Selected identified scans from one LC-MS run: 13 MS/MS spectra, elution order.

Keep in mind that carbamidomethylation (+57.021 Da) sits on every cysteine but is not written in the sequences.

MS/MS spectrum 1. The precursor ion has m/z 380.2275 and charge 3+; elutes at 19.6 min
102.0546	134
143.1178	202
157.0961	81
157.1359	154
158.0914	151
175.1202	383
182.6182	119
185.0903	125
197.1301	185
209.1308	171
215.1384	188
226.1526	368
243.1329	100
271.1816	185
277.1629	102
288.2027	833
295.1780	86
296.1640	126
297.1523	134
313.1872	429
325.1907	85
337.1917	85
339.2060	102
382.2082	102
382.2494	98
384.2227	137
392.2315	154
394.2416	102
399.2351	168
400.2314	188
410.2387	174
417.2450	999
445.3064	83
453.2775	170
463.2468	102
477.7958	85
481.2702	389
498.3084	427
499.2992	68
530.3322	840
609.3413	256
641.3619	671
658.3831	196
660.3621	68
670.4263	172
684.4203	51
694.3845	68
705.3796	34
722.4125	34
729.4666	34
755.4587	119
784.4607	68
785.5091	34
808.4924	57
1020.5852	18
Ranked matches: {"KPSPAQLELR": "90%"}
Modifications: none
Fragment assignments: 175.12 (y1); 288.20 (y2); 417.25 (y3); 530.33 (y4); 658.38 (y5); 226.15 (b2); 313.19 (b3); 157.10 (b3²⁺); 410.24 (b4); 481.27 (b5); 609.34 (b6); 722.41 (b7); 158.09 (y1-NH3); 271.18 (y2-NH3); 399.24 (y3-H2O); 641.36 (y5-NH3); 209.13 (b2-NH3); 295.18 (b3-H2O); 296.16 (b3-NH3); 392.23 (b4-H2O); 705.38 (b7-NH3); 453.28 (a5); 185.09 (int PS); 215.14 (int LE-CO); 243.13 (int LE); 102.05 (immonium E)

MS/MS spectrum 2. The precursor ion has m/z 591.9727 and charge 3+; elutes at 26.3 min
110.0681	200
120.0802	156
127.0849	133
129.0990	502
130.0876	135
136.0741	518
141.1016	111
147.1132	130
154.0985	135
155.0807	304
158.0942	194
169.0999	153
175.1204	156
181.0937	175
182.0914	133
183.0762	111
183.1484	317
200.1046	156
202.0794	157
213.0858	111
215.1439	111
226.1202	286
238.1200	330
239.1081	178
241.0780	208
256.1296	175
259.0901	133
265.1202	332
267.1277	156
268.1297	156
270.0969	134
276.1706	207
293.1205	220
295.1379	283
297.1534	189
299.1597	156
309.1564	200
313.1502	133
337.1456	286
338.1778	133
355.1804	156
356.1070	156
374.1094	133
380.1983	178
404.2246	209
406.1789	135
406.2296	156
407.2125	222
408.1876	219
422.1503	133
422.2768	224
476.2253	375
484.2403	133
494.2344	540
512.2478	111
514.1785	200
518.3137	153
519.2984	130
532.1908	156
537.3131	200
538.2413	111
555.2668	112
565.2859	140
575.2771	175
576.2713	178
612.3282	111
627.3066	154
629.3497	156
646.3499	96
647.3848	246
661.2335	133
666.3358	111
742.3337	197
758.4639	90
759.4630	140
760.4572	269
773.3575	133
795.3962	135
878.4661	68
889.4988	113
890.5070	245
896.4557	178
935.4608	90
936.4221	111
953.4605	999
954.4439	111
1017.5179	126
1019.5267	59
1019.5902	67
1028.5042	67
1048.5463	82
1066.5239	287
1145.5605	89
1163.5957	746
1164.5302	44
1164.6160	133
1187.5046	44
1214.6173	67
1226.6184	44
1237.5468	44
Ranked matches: {"QAGPASVPLGTEEDFKK": "99%"}
Modifications: none
Fragment assignments: 147.11 (y1); 422.28 (y3); 537.31 (y4); 666.34 (y5); 795.40 (y6); 953.46 (y8); 1066.52 (y9); 1163.60 (y10); 200.10 (b2); 512.25 (b6); 878.47 (b10); 130.09 (y1-NH3); 519.30 (y4-H2O); 935.46 (y8-H2O); 936.42 (y8-NH3); 1048.55 (y9-H2O); 182.09 (b2-H2O); 183.08 (b2-NH3); 337.15 (b4-NH3); 408.19 (b5-NH3); 494.23 (b6-H2O); 226.12 (int AGP); 238.12 (int PAS-H2O); 256.13 (int PAS); 313.15 (int GPAS); 120.08 (immonium F)

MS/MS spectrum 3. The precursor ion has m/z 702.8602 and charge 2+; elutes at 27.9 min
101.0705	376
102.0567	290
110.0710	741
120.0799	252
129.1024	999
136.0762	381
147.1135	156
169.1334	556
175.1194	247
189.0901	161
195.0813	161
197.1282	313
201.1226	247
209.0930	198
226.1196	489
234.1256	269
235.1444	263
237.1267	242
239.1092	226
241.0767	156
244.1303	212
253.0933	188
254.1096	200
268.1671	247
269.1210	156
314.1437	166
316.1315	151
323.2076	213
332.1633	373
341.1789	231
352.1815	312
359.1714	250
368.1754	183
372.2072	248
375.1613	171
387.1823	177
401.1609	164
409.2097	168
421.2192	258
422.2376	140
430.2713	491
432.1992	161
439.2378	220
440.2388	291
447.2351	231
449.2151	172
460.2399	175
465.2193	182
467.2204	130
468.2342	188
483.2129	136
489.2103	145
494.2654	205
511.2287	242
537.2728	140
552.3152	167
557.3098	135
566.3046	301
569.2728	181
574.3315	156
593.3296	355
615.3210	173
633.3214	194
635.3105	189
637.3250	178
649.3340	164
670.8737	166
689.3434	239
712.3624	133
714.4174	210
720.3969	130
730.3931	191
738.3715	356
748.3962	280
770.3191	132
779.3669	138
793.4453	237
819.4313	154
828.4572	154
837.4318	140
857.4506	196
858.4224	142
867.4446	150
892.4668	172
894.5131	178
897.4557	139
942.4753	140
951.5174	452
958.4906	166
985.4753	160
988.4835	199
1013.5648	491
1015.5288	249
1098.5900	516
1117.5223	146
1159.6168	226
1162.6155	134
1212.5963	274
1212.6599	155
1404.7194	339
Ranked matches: {"KNFGTSLYSM[+15.9949]IK": "90%"}
Modifications: oxidation on M10
Fragment assignments: 147.11 (y1); 494.27 (y4); 857.45 (y7); 958.49 (y8); 1015.53 (y9); 447.24 (b4); 635.31 (b6); 748.40 (b7); 129.10 (y1-H2O); 593.33 (y5-CH4SO); 793.45 (y7-CH4SO); 951.52 (y9-CH4SO); 1098.59 (y10-CH4SO); 226.12 (b2-NH3); 372.21 (b3-H2O); 730.39 (b7-H2O); 1404.72 (p); 120.08 (immonium F); 136.08 (immonium Y)

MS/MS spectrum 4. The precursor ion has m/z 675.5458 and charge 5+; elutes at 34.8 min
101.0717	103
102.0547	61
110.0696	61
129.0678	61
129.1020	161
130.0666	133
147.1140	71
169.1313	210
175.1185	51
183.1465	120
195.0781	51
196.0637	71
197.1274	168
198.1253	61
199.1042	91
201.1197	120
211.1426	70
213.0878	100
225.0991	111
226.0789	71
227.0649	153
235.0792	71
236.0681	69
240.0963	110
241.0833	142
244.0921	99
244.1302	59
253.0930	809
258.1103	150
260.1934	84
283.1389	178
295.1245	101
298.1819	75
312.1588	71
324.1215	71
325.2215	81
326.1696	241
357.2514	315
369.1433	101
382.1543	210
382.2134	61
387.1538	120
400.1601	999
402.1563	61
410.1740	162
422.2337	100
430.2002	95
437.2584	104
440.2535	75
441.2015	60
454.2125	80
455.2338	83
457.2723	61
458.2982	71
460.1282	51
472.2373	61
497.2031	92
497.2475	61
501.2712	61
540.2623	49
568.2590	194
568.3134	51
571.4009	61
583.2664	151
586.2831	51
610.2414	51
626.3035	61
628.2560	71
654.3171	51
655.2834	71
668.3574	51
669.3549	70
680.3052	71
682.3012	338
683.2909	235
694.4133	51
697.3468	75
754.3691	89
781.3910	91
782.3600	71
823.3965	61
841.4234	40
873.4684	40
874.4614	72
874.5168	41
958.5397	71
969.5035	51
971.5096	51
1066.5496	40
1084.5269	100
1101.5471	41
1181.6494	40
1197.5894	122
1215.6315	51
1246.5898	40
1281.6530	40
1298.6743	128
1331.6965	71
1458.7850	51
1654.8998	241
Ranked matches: {"DHFPANVQDPVEEQIPVKDQEGSKDLTPLK": "90%"}
Modifications: none
Fragment assignments: 147.11 (y1); 260.19 (y2); 357.25 (y3); 458.30 (y4); 958.54 (y9); 1458.79 (y13); 1654.90 (y15); 253.09 (b2); 400.16 (b3); 568.26 (b5); 682.30 (b6); 129.10 (y1-H2O); 235.08 (b2-H2O); 382.15 (b3-H2O); 225.10 (a2); 283.14 (int PAN); 312.16 (int DPV); 325.22 (int PVK); 326.17 (int PVE); 369.14 (int EEQ-H2O); 387.15 (int EEQ); 440.25 (int PVKD); 441.20 (int DPVE); 568.31 (int PVKDQ); 101.07 (immonium Q); 102.05 (immonium E); 110.07 (immonium H)

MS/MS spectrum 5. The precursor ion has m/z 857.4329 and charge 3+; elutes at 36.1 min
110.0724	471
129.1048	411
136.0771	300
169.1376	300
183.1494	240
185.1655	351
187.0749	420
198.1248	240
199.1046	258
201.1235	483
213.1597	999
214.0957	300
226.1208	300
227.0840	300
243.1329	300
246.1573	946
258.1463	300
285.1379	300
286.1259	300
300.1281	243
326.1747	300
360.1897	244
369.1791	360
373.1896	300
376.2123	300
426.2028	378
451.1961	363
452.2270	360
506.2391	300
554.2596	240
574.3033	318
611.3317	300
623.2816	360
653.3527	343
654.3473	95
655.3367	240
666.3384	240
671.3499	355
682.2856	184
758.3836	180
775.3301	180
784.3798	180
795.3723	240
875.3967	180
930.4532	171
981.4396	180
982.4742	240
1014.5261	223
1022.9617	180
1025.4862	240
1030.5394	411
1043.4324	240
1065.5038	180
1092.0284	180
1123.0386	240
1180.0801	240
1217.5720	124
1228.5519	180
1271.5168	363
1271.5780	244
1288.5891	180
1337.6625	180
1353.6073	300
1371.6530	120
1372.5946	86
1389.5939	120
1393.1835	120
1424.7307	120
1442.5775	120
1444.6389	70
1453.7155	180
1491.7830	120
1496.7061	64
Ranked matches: {"VLLEAGEGLVTVTPCTGSDGRPDAR": "90%"}
Modifications: only the fixed ones
Fragment assignments: 246.16 (y2); 671.35 (y6); 930.45 (y9); 1288.59 (y12); 1389.59 (y13); 795.37 (y15²⁺); 1123.04 (y22²⁺); 213.16 (b2); 653.35 (y6-H2O); 1372.59 (y13-NH3); 185.17 (a2)

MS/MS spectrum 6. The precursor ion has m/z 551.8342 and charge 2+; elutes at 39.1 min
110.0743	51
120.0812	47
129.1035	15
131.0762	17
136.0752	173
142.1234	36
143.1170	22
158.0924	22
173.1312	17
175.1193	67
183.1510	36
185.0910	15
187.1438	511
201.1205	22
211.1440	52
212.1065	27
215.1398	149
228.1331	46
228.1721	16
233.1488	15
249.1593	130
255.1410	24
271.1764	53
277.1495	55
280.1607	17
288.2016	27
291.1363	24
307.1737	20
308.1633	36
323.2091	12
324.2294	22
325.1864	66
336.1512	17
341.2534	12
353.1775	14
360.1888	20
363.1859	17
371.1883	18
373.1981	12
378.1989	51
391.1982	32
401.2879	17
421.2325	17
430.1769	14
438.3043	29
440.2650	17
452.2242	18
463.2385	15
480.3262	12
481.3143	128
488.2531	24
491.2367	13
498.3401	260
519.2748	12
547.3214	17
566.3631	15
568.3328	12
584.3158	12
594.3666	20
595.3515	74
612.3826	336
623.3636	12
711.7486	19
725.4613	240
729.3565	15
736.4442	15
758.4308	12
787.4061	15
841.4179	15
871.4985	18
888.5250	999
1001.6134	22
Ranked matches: {"TIYLNPLLR": "99%"}
Modifications: none
Fragment assignments: 175.12 (y1); 288.20 (y2); 401.29 (y3); 498.34 (y4); 612.38 (y5); 725.46 (y6); 888.53 (y7); 1001.61 (y8); 215.14 (b2); 378.20 (b3); 158.09 (y1-NH3); 271.18 (y2-NH3); 480.33 (y4-H2O); 481.31 (y4-NH3); 595.35 (y5-NH3); 871.50 (y7-NH3); 360.19 (b3-H2O); 187.14 (a2); 183.15 (int PL-CO); 211.14 (int PL); 228.13 (int LN); 324.23 (int PLL); 325.19 (int LNP); 391.20 (int YLN); 488.25 (int YLNP); 136.08 (immonium Y)

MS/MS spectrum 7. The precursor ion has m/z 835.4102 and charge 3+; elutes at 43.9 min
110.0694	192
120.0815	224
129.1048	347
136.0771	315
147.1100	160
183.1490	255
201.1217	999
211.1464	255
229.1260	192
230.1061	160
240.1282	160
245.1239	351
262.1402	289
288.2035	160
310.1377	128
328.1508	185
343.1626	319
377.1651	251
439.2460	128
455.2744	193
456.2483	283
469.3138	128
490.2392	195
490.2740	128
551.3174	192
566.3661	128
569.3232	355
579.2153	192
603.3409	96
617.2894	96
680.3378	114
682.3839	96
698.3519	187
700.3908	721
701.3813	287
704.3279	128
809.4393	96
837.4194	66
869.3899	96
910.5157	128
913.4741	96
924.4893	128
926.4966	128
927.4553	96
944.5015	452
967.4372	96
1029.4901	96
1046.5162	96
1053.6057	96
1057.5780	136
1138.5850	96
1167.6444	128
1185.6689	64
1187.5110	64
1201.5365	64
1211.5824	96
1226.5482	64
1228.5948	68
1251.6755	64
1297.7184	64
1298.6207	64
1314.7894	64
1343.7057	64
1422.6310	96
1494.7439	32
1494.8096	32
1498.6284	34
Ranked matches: {"DINAYNGDEPTEKLPFPIIDDK": "90%"}
Modifications: none
Fragment assignments: 147.11 (y1); 262.14 (y2); 377.17 (y3); 603.34 (y5); 700.39 (y6); 944.50 (y8); 1057.58 (y9); 1185.67 (y10); 343.16 (b3); 682.38 (y6-H2O); 926.50 (y8-H2O); 1297.72 (y11-NH3); 1494.81 (y13-H2O); 201.12 (a2); 310.14 (int EPT-H2O); 328.15 (int EPT); 569.32 (int PTEKL); 120.08 (immonium F); 136.08 (immonium Y)

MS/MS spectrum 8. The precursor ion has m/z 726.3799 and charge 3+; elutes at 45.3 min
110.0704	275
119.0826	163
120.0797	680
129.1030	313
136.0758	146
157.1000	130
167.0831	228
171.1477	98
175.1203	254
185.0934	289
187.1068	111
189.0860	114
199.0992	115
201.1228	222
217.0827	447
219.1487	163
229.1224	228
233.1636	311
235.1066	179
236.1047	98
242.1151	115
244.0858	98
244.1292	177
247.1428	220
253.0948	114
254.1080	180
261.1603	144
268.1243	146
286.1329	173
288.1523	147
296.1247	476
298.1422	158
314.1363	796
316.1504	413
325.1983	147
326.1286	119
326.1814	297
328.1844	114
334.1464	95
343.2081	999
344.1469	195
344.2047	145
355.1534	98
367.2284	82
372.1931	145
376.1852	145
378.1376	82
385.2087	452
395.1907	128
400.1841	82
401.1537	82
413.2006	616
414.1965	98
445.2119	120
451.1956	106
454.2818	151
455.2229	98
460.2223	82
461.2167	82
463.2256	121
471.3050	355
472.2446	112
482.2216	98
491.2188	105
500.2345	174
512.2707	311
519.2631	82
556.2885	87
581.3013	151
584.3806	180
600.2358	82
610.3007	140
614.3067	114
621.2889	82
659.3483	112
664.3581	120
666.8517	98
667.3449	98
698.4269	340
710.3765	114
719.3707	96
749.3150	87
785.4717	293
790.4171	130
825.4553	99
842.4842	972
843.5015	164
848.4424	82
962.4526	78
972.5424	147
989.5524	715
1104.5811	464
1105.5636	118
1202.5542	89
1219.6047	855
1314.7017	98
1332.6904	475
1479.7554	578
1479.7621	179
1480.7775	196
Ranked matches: {"VSPSEVVFLDDFGSNLKPAR": "99%"}
Modifications: none
Fragment assignments: 175.12 (y1); 343.21 (y3); 471.31 (y4); 584.38 (y5); 698.43 (y6); 785.47 (y7); 842.48 (y8); 989.55 (y9); 1104.58 (y10); 1219.60 (y11); 610.30 (y11²⁺); 1332.69 (y12); 666.85 (y12²⁺); 1479.76 (y13); 187.11 (b2); 500.23 (b5); 325.20 (y3-H2O); 326.18 (y3-NH3); 454.28 (y4-NH3); 825.46 (y8-NH3); 482.22 (b5-H2O); 581.30 (b6-H2O); 296.12 (int PSE-H2O); 298.14 (int SEV-H2O); 314.14 (int PSE); 316.15 (int SEV); 328.18 (int EVV); 344.15 (int LDD); 376.19 (int FLD); 413.20 (int PSEV); 512.27 (int PSEVV); 120.08 (immonium F); 1480.78 (y13 iso1)

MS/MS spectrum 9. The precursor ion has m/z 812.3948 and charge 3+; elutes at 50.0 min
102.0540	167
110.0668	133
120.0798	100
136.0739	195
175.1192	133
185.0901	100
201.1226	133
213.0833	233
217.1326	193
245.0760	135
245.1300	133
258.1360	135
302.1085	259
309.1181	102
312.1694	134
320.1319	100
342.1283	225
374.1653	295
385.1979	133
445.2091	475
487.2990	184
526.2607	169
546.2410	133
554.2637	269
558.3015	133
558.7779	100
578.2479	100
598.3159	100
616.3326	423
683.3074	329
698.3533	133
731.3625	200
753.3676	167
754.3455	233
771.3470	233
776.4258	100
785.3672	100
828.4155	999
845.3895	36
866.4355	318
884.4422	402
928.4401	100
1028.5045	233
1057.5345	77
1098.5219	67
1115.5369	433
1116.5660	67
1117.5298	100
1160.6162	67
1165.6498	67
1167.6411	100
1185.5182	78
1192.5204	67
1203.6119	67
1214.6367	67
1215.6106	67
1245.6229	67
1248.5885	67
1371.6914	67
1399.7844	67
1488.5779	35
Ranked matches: {"QPTPFEALYSSVSAEPDELQAR": "90%"}
Modifications: none
Fragment assignments: 175.12 (y1); 487.30 (y4); 616.33 (y5); 731.36 (y6); 828.42 (y7); 1028.50 (y9); 1115.54 (y10); 884.44 (b8); 1098.52 (y10-NH3); 554.26 (b5-NH3); 683.31 (b6-NH3); 753.37 (b7-H2O); 754.35 (b7-NH3); 866.44 (b8-H2O); 1117.53 (b10-NH3); 217.13 (int PF-CO); 245.08 (int DE); 245.13 (int PF); 342.13 (int EPD); 445.21 (int PFEA); 102.05 (immonium E); 120.08 (immonium F); 136.07 (immonium Y)

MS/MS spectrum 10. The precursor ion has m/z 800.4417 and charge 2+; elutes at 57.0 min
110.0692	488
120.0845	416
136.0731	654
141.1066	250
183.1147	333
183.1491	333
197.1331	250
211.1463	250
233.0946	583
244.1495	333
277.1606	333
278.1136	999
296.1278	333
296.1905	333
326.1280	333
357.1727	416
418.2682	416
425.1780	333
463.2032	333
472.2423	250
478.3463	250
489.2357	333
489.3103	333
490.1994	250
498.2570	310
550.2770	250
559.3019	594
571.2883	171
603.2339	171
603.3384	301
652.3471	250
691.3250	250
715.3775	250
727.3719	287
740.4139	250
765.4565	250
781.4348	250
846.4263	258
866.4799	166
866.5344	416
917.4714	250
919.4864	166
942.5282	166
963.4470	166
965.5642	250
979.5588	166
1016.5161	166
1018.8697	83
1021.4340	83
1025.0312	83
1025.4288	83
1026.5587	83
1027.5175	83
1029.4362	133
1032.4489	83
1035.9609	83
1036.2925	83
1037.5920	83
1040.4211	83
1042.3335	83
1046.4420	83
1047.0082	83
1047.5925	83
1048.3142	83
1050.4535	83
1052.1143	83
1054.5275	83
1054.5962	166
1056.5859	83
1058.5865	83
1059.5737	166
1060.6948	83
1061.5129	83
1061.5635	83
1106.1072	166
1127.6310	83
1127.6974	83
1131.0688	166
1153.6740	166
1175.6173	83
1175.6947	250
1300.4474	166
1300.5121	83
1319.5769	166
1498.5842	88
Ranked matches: {"YNFPLVTLYATLGK": "90%"}
Modifications: none
Fragment assignments: 418.27 (y4); 489.31 (y5); 765.46 (y7); 965.56 (y9); 1175.69 (y11); 278.11 (b2); 425.18 (b3); 136.07 (immonium Y)

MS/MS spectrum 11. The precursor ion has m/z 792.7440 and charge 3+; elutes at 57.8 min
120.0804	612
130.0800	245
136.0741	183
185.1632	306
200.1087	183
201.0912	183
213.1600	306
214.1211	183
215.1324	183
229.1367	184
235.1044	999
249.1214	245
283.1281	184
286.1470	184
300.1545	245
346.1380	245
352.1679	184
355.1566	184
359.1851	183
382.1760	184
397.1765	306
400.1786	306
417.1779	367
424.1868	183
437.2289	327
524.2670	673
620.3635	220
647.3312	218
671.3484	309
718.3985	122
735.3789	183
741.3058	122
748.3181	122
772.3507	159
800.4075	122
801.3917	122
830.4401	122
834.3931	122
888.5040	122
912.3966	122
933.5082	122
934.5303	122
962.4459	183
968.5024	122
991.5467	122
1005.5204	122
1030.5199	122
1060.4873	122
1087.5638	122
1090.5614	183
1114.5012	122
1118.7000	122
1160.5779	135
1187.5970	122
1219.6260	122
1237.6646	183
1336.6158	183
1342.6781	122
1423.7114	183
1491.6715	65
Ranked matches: {"VLGEVNINNSVFKQYFFETK": "90%"}
Modifications: none
Fragment assignments: 524.27 (y4); 671.35 (y5); 834.39 (y6); 962.45 (y7); 1090.56 (y8); 1423.71 (y11); 213.16 (b2); 359.19 (y3-H2O); 1219.63 (y9-H2O); 185.16 (a2); 300.15 (int LGE); 400.18 (int GEVN); 120.08 (immonium F); 136.07 (immonium Y)

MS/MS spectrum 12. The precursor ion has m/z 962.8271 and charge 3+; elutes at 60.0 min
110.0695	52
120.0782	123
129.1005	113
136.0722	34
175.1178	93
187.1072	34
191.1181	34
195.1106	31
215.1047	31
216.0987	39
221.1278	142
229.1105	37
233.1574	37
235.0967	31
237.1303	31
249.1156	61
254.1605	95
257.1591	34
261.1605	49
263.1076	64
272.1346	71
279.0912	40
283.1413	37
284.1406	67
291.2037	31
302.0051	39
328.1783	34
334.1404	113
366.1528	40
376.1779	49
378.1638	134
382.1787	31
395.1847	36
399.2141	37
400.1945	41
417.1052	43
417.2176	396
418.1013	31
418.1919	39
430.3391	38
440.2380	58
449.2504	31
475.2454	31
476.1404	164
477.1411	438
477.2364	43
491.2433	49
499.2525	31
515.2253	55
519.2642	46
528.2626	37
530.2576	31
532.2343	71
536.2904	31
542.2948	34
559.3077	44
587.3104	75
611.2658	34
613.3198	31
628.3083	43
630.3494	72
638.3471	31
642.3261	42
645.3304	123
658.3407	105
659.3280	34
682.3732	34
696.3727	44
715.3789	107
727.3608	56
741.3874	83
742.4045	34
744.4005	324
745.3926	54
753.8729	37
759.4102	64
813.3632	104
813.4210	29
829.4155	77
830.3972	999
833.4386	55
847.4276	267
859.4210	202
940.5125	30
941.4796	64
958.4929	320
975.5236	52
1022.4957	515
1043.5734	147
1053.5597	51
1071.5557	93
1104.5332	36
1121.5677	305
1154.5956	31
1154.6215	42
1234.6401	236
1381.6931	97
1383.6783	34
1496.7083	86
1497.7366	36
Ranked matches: {"RPWFAGDKITFADFLVYDVLDQNR": "99%"}
Modifications: none
Fragment assignments: 175.12 (y1); 417.22 (y3); 645.33 (y5); 744.40 (y6); 859.42 (y7); 1022.50 (y8); 1121.57 (y9); 1234.64 (y10); 1381.69 (y11); 1496.71 (y12); 254.16 (b2); 440.24 (b3); 587.31 (b4); 658.34 (b5); 715.38 (b6); 830.40 (b7); 958.49 (b8); 1071.56 (b9); 536.29 (b9²⁺); 272.13 (y2-NH3); 400.19 (y3-NH3); 515.23 (y4-NH3); 628.31 (y5-NH3); 727.36 (y6-NH3); 1104.53 (y9-NH3); 237.13 (b2-NH3); 813.36 (b7-NH3); 941.48 (b8-NH3); 1053.56 (b9-H2O); 1154.62 (b10-H2O); 630.35 (a5); 1043.57 (a9); 261.16 (int FL); 284.14 (int PW); 334.14 (int FAD); 378.16 (int VYD); 477.24 (int VYDV); 120.08 (immonium F)

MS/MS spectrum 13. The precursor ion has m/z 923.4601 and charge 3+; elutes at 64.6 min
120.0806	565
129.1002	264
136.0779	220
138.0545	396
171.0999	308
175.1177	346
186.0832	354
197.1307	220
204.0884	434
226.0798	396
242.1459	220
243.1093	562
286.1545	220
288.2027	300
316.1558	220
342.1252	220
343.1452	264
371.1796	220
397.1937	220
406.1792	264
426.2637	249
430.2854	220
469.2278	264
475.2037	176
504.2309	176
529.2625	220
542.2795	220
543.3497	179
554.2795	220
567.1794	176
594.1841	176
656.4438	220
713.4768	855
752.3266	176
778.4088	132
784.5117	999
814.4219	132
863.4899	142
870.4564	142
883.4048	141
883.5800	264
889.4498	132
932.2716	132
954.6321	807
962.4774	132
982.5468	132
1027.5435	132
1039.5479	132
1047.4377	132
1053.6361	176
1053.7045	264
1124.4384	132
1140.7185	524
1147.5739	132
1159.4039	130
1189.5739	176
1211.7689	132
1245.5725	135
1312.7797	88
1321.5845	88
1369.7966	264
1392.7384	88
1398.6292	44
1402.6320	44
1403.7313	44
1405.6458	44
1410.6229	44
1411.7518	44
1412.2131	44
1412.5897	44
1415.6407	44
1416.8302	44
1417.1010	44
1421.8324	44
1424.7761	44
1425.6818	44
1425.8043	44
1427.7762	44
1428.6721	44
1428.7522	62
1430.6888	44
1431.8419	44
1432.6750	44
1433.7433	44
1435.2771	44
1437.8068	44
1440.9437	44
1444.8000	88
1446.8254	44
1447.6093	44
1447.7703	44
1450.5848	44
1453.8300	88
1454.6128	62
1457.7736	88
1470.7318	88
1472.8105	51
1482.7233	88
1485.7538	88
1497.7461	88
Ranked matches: {"NQYCTFNDDIQGTASVAVAGLLAALR": "99%"}
Modifications: only the fixed ones
Fragment assignments: 175.12 (y1); 288.20 (y2); 430.29 (y4); 656.44 (y6); 713.48 (y7); 784.51 (y8); 883.58 (y9); 1140.72 (y12); 1211.77 (y13); 1312.78 (y14); 1369.80 (y15); 863.49 (y18²⁺); 243.11 (b2); 406.18 (b3); 226.08 (b2-NH3); 120.08 (immonium F); 136.08 (immonium Y)

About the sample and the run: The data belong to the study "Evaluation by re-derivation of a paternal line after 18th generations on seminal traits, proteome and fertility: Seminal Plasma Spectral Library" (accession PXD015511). Taxonomy: Oryctolagus cuniculus. The study asks whether 18 generations of selection for daily weight gain in a paternal rabbit line changed semen traits, the seminal plasma and sperm proteome, and fertility, by comparing two groups re-derived from vitrified embryos. These runs form a spectral library: a pool of seminal plasma from both groups, split into gel slices and run in data-dependent mode to support later SWATH quantification. The sample: strain: paternal line R; material: seminal plasma; extract: 1D SDS-PAGE gel slices, in-gel trypsin digest. The digesting enzyme was trypsin. Acquisition instrument: TripleTOF 5600.